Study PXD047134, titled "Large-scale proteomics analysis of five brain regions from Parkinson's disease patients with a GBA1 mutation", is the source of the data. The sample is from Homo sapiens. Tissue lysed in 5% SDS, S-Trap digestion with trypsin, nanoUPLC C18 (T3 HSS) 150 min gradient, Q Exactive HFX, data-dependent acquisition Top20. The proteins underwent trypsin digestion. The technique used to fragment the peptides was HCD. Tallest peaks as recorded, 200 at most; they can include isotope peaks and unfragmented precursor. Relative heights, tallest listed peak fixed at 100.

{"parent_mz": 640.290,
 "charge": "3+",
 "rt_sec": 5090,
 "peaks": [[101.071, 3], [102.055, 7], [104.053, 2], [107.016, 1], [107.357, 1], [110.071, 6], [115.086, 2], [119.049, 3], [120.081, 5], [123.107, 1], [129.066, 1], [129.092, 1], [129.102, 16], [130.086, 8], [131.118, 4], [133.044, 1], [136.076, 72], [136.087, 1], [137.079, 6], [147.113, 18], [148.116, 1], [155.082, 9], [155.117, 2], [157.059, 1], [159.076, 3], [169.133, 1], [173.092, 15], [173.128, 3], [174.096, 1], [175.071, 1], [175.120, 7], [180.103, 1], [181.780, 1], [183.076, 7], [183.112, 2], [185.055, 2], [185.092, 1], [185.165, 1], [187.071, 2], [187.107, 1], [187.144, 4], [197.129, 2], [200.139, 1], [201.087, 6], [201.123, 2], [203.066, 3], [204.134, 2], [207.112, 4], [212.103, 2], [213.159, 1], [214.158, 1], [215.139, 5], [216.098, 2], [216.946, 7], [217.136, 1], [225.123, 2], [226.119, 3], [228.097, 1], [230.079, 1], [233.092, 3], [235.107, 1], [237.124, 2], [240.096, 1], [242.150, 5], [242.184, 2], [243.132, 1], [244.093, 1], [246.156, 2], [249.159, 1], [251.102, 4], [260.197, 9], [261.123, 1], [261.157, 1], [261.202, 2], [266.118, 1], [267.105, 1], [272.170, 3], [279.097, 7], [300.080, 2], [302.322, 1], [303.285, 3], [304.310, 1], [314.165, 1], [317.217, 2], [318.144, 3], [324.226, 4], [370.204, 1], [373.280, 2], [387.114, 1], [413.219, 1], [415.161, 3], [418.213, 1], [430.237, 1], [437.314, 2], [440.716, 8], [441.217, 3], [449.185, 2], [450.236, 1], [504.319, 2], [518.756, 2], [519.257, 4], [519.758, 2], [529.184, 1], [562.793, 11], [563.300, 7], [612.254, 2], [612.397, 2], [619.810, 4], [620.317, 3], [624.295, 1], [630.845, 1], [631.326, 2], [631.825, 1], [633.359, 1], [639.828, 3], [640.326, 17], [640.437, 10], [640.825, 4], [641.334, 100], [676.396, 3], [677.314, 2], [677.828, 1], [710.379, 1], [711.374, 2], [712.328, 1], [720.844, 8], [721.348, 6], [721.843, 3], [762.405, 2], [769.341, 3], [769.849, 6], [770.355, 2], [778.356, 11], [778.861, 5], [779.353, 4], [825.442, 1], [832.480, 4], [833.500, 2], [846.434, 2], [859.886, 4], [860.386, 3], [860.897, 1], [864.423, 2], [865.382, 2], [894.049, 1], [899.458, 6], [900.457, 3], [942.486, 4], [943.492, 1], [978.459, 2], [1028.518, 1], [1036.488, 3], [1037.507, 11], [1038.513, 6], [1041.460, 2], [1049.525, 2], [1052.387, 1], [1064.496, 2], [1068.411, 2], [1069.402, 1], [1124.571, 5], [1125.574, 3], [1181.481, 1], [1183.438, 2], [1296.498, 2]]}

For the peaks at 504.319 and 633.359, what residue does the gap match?
Gap 129.040: glutamate (E), residue mass 129.043.

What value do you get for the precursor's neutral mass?
1917.848 Da, found by subtracting 1.00728 from the m/z and multiplying the difference by 3.

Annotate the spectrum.
mz,ion
147.11,y1 +K
260.20,y2 +L
373.28,y3 +L
187.14,y3 2+
504.32,y4 +M
633.36,y5 +E
762.41,y6 +E
899.46,y7 +H
450.24,y7 2+
1124.57,y9 +PQ
562.79,y9 2+
619.81,y10 2+ +N
677.31,y11 2+ +D
720.84,y12 2+ +S
778.36,y13 2+ +D
859.89,y14 2+ +Y
201.09,b2 +EA
129.10,y1-H2O
130.09,y1-NH3
242.18,y2-H2O
712.33,y12-NH3 2+
769.34,y13-H2O 2+
769.85,y13-NH3 2+
183.08,b2-H2O
102.06,a1
173.09,a2
175.07,int DS-CO
185.06,int DS-H2O
203.07,int DS
207.11,int AY-CO
212.10,int NP
226.12,int PQ
235.11,int AY
251.10,int YD-CO
279.10,int YD
101.07,imm. Q
104.05,imm. M
110.07,imm. H
136.08,imm. Y
137.08,imm. Y isotope
148.12,y1 isotope
174.10,a2 isotope
261.20,y2 isotope
620.32,y10 2+ isotope
721.35,y12 2+ isotope
721.84,y12 2+ 2nd isotope
770.36,y13-NH3 2+ isotope
778.86,y13 2+ isotope
860.39,y14 2+ isotope
900.46,y7 isotope
1125.57,y9 isotope

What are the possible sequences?
EAYDSDNPQHEEMLLK (very high, 99%)

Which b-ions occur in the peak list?
b2.

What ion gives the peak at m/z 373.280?
The peak at m/z 373.280 comes from y3, that is, the last 3 residues (LLK), charge 1+.

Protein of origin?
ELMO domain-containing protein 1 (ELMOD1, Q8N336), residues 125 to 140.